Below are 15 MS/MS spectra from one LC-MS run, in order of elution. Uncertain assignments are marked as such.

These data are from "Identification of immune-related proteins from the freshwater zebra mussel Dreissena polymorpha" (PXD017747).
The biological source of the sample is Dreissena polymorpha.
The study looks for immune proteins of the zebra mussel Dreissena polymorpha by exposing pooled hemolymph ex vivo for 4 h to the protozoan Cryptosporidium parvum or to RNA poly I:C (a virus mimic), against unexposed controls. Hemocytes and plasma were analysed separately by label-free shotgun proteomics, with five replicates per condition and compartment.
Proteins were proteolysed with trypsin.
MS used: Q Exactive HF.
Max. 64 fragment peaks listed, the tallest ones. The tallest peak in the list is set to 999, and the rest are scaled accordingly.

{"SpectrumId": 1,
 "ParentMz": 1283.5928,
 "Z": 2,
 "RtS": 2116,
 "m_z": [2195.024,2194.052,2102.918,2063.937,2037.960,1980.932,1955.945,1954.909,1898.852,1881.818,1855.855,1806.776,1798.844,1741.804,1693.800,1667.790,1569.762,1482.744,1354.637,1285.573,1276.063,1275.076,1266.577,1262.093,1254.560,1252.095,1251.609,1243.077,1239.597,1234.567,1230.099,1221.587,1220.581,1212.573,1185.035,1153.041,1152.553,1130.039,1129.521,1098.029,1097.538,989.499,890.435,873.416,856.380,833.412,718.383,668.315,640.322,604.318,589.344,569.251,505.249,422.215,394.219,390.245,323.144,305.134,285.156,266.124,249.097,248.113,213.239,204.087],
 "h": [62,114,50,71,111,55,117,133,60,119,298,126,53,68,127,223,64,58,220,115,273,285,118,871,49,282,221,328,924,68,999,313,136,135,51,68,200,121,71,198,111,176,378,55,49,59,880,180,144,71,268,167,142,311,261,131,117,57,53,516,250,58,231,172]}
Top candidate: no peptide assigned

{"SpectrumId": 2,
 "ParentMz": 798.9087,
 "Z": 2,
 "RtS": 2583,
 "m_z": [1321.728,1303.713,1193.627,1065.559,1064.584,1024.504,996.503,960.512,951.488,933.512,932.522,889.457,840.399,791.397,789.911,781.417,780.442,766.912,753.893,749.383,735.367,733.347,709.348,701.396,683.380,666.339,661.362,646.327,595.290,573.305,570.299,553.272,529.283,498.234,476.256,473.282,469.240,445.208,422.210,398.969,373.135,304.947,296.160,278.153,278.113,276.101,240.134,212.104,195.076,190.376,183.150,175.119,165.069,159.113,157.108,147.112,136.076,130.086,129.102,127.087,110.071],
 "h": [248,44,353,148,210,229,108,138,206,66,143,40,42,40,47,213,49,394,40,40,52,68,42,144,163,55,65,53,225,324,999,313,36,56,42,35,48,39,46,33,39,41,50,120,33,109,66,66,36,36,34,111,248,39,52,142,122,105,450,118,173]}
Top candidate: unknown

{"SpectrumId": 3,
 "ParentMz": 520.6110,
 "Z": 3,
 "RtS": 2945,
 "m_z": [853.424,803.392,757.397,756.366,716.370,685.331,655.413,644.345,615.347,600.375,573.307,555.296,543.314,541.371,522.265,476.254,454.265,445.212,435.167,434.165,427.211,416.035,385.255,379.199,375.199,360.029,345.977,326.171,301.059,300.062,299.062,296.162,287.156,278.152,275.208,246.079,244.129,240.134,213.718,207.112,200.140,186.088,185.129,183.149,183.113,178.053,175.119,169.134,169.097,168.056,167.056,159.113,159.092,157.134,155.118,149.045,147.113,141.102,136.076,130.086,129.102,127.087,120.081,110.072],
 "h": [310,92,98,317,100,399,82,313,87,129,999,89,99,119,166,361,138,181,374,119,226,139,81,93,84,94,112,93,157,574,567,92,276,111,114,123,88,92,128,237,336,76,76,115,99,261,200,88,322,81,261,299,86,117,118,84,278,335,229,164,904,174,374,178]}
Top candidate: MQ[Deamidated]KEITALAPPTMK 90%
Calculated monoisotopic mass: 1558.8099 Da; Matched intensity: 29%; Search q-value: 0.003; Residues the ladder does not order: M1-A7
Assignments: y1 = 147.113, y2 = 278.152, y3 = 379.199, y4 = 476.254, y5 = 573.307, y5 2+ = 287.156, y6 = 644.345, b7 = 803.392, y1-H2O = 129.102, y1-NH3 = 130.086, y5-H2O = 555.296, b3-H2O 2+ = 186.088, internal PPT = 296.162

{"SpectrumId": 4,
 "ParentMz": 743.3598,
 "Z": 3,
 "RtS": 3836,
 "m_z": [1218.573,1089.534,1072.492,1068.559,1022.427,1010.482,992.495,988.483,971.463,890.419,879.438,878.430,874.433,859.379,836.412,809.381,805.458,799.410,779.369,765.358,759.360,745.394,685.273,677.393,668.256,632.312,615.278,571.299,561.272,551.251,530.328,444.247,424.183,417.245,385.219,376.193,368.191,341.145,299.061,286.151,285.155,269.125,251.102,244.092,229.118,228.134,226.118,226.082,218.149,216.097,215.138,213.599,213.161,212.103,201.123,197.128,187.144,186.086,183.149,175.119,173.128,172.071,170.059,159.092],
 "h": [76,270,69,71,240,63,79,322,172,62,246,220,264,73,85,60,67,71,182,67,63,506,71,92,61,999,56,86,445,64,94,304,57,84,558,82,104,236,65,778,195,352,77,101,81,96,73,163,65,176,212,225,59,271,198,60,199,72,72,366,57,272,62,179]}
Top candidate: NK[Carbamyl]VWLDPNETNEIANANSR 80%; alternatively [Carbamyl]-NKVWLDPNETNEIANANSR 10%
Assignments, taking the likeliest candidate: y1 = 175.119, y3 = 376.193, y5 = 561.272, y6 = 632.312, y7 = 745.394, y8 = 874.433, y9 = 988.483, y10 = 1089.534, y11 = 1218.573, b2 = 286.151, b3 = 385.219, b4 = 571.299, b6 = 799.410, y6-NH3 = 615.278, y9-NH3 = 971.463, y10-NH3 = 1072.492, b2-NH3 = 269.125, b3-NH3 = 368.191, b7-NH3 = 879.438, b8-H2O = 992.495, internal AN = 186.086, internal LD-CO = 201.123, internal PN = 212.103, internal TN = 216.097, internal NE-H2O = 226.082, internal LD = 229.118, internal NE = 244.092, internal PNE = 341.145, W immonium = 159.092

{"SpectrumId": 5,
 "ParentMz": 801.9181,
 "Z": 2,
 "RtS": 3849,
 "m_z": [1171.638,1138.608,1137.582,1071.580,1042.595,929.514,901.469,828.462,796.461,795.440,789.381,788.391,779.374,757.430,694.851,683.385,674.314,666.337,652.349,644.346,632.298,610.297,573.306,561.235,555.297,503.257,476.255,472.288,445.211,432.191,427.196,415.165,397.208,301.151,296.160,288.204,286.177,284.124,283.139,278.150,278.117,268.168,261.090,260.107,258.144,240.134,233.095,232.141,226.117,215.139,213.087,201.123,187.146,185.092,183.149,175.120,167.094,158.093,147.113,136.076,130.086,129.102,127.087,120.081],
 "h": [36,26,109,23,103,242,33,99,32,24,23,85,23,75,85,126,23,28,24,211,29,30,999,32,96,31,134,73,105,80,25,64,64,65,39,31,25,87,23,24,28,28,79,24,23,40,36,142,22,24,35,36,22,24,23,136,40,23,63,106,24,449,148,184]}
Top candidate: M[Oxidation]QK[Formyl]EITALAPPTMK 65%; alternatively [Formyl]-M[Oxidation]QKEITALAPPTMK 25%
Assignments, taking the likeliest candidate: y1 = 147.113, y2 = 278.150, y4 = 476.255, y5 = 573.306, y6 = 644.346, y7 = 757.430, y8 = 828.462, y9 = 929.514, y10 = 1042.595, y11 = 1171.638, b3 = 432.191, b4 = 561.235, b5 = 674.314, y1-H2O = 129.102, y1-NH3 = 130.086, y5-H2O = 555.297, b3-NH3 = 415.165, internal IT-CO = 187.146, internal IT = 215.139, internal TM = 233.095, internal ITA-H2O = 268.168, internal ITA = 286.177, internal PPT = 296.160

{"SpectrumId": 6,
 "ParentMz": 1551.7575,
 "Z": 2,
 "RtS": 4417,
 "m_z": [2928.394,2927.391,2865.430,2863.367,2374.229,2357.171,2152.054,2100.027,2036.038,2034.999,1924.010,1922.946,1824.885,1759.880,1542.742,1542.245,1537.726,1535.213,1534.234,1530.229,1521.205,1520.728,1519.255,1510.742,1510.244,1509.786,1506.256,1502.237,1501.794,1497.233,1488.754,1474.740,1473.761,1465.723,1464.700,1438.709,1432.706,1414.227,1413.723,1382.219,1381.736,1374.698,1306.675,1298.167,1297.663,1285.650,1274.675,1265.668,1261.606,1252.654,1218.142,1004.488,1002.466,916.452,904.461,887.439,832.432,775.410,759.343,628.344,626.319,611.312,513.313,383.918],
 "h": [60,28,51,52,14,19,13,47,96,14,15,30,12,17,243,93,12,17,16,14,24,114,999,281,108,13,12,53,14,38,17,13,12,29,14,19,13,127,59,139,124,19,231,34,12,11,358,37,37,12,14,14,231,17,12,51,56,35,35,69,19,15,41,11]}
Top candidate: C[Carbamidomethyl]DVDIRKDLYANTVLSGGTTM[Oxidation]FPGIADR isolated at M+1 90%
Calculated monoisotopic mass: 3100.4958 Da; Matched intensity: 69%; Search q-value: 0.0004; Residues the ladder does not order: C1-D2, V3-D4, I5-R6, L9-V14, L15-M21, P23-D27
Assignments: y6 = 628.344, y7 = 775.410, y14 = 1438.709, y20 = 2100.027, y24 2+ = 1306.675, y26 2+ = 1413.723, b6 = 759.343, b7 = 887.439, b8 = 1002.466, b27 = 2927.391, y6-NH3 = 611.312, y14-CH4SO = 1374.698, y15-CH4SO = 1473.761, y15-NH3 = 1520.728, y19-CH4SO = 1922.946, y20-CH4SO = 2036.038, y24-CH4SO 2+ = 1274.675, y24-H2O 2+ = 1297.663, y24-NH3 2+ = 1298.167, b15-NH3 = 1759.880, parent-CH4SO 2+ = 1519.255, parent-H2O 2+ = 1542.245, parent-NH3 2+ = 1542.742, internal DIRK = 513.313, y26 2+ isotope = 1414.227, b27 isotope = 2928.394

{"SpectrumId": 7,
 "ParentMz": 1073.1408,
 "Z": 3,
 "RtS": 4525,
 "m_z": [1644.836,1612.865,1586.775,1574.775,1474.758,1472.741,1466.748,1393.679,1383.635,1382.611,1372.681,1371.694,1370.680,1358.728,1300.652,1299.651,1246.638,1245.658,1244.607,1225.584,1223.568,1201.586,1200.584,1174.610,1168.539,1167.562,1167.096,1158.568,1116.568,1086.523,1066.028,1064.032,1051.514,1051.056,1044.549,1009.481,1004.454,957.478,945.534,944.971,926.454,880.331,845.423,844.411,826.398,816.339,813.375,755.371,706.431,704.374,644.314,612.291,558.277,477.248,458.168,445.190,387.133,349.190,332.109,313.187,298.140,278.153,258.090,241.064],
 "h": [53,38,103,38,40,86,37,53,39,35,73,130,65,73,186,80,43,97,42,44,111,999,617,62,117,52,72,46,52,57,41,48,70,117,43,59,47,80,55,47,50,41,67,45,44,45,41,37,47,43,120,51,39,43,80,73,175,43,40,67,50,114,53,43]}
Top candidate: C[Carbamidomethyl]PEAM[Oxidation]FQPSFLGMESAGIHETTYHSIMK isolated at M+2 55%
Assignments: y2 = 278.153, y14 = 1574.775, y21 2+ = 1168.539, b2 = 258.090, b3 = 387.133, b4 = 458.168, b7 = 880.331, y22-H2O 2+ = 1223.568, b7-CH4SO = 816.339

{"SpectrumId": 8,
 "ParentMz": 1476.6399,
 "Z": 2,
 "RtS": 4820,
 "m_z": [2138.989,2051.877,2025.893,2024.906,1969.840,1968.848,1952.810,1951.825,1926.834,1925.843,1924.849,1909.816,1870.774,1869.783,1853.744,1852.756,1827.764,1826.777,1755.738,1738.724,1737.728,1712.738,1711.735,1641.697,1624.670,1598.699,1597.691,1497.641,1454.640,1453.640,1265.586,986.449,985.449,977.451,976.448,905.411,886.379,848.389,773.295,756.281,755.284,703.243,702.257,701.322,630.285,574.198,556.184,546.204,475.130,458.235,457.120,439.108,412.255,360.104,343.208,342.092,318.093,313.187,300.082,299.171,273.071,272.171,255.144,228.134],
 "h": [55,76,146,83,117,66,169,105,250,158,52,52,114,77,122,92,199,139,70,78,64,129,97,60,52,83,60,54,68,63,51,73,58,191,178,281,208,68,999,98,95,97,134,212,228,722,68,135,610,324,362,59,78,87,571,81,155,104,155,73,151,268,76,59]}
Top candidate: DDSDFPPIVLDNGSGMC[Carbamidomethyl]K[Formyl]AGFAGDDAPR 35%
Assignments: y2 = 272.171, y3 = 343.208, y4 = 458.235, y6 = 630.285, y7 = 701.322, y8 = 848.389, y9 = 905.411, y10 = 976.448, y16 = 1624.670, y17 = 1738.724, y18 = 1853.744, b3 = 318.093, b9 = 986.449, y2-NH3 = 255.144, b3-H2O = 300.082, b7-H2O = 756.281, b14-H2O = 1454.640, y10 isotope = 977.451

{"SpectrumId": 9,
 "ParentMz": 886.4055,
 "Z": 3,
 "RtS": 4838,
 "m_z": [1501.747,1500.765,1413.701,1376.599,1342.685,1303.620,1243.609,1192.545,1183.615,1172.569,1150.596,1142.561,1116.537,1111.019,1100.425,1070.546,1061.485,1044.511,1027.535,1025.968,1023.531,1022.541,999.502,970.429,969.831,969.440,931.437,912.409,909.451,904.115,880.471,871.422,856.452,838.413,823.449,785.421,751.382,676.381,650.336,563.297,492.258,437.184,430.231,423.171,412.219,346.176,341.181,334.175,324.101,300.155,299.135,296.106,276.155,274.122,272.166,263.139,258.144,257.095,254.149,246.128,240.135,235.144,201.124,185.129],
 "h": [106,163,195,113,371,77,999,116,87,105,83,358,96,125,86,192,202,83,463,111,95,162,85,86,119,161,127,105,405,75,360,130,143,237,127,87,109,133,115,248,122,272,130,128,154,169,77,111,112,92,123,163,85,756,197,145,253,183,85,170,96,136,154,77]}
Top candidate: LC[Carbamidomethyl]YVALDFDQEMQIASTSSSLEK + a sodium ion in place of a proton (+21.982 Da) (site open) 90%
Assignments: y2 = 276.155, y5 = 563.297, y6 = 650.336, y7 = 751.382, y8 = 838.413, y9 = 909.451, y10 = 1022.541, y11 = 1150.596, y18 2+ = 1025.968, y19 2+ = 1061.485, y20 2+ = 1111.019, y21 2+ = 1192.545, b2 = 274.122, b3 = 437.184, y2-H2O = 258.144, a2 = 246.128, internal ALD = 300.155, internal YVA = 334.175, internal C[Carbamidomethyl]YV = 423.171

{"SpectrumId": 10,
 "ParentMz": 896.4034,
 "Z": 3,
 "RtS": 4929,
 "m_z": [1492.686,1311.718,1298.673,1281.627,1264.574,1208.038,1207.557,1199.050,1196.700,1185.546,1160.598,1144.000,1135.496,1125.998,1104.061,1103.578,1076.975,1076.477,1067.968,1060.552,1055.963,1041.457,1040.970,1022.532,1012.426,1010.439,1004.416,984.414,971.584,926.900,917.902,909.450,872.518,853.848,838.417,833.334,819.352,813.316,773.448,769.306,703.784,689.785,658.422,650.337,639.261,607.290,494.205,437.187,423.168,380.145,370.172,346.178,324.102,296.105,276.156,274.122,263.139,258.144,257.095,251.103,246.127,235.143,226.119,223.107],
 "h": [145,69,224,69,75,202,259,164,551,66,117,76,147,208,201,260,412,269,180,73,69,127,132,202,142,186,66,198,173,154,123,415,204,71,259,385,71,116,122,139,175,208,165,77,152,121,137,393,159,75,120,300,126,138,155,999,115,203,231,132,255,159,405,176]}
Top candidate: LC[Carbamidomethyl]YVALDFEQEMQIASTSSSLEK, carrying a potassium ion in place of a proton (+37.956 Da) at an undetermined site 90%
Assignments: y2 = 276.156, y6 = 650.337, y8 = 838.417, y9 = 909.450, y10 = 1022.532, y12 = 1281.627, y16 2+ = 926.900, y17 2+ = 984.414, y18 2+ = 1040.970, y19 2+ = 1076.477, y20 2+ = 1125.998, y21 2+ = 1207.557, b2 = 274.122, b3 = 437.187, b5 = 607.290, y2-H2O = 258.144, y16-H2O 2+ = 917.902, y19-NH3 2+ = 1067.968, y21-NH3 2+ = 1199.050, a2 = 246.127, internal C[Carbamidomethyl]YV = 423.168, internal C[Carbamidomethyl]YVA = 494.205, y19 2+ isotope = 1076.975

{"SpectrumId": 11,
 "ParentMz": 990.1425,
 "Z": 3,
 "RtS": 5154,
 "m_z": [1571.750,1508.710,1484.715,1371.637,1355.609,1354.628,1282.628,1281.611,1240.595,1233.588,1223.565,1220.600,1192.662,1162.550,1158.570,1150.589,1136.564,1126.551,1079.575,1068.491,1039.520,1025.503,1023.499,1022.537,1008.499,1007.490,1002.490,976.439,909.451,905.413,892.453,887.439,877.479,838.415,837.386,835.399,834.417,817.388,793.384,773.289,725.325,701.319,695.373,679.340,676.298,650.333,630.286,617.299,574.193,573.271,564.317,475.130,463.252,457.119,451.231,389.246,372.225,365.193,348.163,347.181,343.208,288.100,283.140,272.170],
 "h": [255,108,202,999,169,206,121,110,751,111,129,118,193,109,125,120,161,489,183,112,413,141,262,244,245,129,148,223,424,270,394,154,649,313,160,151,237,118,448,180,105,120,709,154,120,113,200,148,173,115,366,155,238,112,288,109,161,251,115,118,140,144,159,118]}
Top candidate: QVHPDTGVSSK[Carbamyl]AM[Oxidation]SIMNSFVNDIFER 90%
Calculated monoisotopic mass: 2967.3855 Da; Matched intensity: 42%; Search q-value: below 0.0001; Residues the ladder does not order: Q1-H3, P4-V8, S9-M13, F24-R26
Assignments: y3 = 451.231, y4 = 564.317, y5 = 679.340, y6 = 793.384, y7 = 892.453, y8 = 1039.520, y9 = 1126.551, y10 = 1240.595, y11 = 1371.637, y12 = 1484.715, y13 = 1571.750, b3 = 365.193, b8 = 834.417, y10-NH3 = 1223.565, b3-H2O = 347.181, b3-NH3 = 348.163, b8-NH3 = 817.388, b11-NH3 = 1162.550, b12-NH3 = 1233.588, b12-NH3 2+ = 617.299

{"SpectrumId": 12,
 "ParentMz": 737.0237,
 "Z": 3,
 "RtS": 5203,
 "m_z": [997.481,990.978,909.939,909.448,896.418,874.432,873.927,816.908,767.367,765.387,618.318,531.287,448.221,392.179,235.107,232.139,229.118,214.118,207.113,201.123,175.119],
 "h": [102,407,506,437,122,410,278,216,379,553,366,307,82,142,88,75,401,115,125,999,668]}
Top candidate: unassigned

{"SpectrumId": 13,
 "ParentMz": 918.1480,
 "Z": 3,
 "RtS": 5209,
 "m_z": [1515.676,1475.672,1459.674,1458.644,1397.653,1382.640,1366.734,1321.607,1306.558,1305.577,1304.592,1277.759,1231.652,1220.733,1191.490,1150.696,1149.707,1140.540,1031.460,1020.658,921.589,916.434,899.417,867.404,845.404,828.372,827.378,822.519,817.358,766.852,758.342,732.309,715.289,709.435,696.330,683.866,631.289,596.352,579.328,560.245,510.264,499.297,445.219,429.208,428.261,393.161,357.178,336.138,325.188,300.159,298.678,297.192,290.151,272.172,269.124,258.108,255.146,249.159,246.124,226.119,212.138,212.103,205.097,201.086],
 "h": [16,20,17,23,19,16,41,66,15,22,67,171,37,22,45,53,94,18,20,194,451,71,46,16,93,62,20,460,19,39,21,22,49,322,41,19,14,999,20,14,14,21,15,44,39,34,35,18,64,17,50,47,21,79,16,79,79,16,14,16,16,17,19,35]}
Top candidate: no confident match

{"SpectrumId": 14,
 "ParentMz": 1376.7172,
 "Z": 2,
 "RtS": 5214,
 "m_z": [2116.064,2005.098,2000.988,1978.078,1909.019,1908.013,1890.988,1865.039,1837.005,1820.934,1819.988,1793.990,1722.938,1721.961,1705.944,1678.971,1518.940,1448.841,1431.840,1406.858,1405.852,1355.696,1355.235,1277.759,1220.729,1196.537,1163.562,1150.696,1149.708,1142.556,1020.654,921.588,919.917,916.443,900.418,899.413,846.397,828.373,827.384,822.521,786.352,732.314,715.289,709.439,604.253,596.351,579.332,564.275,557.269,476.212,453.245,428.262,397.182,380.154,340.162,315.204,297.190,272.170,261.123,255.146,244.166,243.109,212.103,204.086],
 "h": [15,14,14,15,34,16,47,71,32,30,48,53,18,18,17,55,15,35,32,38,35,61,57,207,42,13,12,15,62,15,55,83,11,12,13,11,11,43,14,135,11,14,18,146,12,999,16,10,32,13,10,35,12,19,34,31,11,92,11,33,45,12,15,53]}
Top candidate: GFMGPNQLADC[Carbamidomethyl]LK[Carbamyl]GAEVVLIPAGVPR 85%
Calculated monoisotopic mass: 2751.4200 Da; Matched intensity: 74%; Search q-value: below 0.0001; Residues the ladder does not order: G1-N6, C11-L12, P21-A22, G23-V24, P25-R26
Assignments: y2 = 272.170, y4 = 428.262, y6 = 596.351, y7 = 709.439, y8 = 822.521, y9 = 921.588, y10 = 1020.654, y11 = 1149.708, y12 = 1220.729, y13 = 1277.759, y14 = 1448.841, y16 = 1721.961, y17 = 1837.005, y18 = 1908.013, b6 = 604.253, b7 = 732.314, b9 = 916.443, y2-NH3 = 255.146, y6-NH3 = 579.332, y14-NH3 = 1431.840, y17-NH3 = 1819.988, y18-NH3 = 1890.988, b7-NH3 = 715.289, b8-H2O = 827.384, b8-NH3 = 828.373, b9-NH3 = 899.413, internal PN = 212.103, internal NQ = 243.109, internal PNQ = 340.162, internal GPNQ = 397.182, internal PNQL = 453.245, y18 isotope = 1909.019

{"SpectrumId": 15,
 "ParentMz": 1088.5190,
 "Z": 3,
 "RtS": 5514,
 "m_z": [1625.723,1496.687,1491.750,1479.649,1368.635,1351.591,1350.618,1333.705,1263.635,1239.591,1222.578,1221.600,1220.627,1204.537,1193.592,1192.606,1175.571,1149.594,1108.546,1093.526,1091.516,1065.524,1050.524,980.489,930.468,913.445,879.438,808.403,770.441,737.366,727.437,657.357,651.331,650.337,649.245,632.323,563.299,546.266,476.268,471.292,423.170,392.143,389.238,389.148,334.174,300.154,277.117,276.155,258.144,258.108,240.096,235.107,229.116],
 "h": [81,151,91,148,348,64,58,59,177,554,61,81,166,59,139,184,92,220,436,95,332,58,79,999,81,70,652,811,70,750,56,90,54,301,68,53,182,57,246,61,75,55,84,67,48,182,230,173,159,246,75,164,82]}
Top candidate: DIKEK[Carbamyl]LC[Carbamidomethyl]YVALDFEQEMQTAASSSSLEK 50%; alternatively DIK[Carbamyl]EKLC[Carbamidomethyl]YVALDFEQEMQTAASSSSLEK 40%
Assignments, taking the likeliest candidate: y2 = 276.155, y3 = 389.238, y4 = 476.268, y5 = 563.299, y6 = 650.337, y7 = 737.366, y8 = 808.403, y9 = 879.438, y10 = 980.489, y11 = 1108.546, y12 = 1239.591, y13 = 1368.635, y14 = 1496.687, y15 = 1625.723, b2 = 229.116, b5 = 657.357, b6 = 770.441, b7 = 930.468, b8 = 1093.526, b9 = 1192.606, b10 = 1263.635, b10 2+ = 632.323, b12 = 1491.750, y2-H2O = 258.144, y11-NH3 = 1091.516, y11-NH3 2+ = 546.266, y13-H2O = 1350.618, y13-NH3 = 1351.591, y14-NH3 = 1479.649, b7-NH3 = 913.445, b9-NH3 = 1175.571, internal EQ-H2O = 240.096, internal EQ = 258.108, internal FE = 277.117, internal ALD = 300.154, internal YVA = 334.174, internal QEM = 389.148, internal DFE = 392.143, internal C[Carbamidomethyl]YV = 423.170